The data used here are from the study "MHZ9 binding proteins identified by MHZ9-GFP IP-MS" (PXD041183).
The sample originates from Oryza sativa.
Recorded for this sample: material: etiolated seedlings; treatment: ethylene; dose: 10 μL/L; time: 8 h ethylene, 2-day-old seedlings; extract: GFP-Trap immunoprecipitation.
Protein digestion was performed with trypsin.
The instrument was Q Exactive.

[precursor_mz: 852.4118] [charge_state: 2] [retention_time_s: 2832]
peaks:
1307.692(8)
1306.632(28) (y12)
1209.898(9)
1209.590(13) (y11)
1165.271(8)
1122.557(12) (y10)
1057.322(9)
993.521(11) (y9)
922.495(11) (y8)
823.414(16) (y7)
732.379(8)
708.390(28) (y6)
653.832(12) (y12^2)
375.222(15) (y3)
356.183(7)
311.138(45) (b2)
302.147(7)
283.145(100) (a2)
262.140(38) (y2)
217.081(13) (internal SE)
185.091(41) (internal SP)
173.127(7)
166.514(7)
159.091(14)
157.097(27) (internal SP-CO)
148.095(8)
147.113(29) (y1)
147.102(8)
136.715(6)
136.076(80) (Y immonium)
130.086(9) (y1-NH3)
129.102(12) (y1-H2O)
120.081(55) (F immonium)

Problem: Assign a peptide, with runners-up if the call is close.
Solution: YFSPSEAVDYGIIDK, probability 0.99

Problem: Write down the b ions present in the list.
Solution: b2.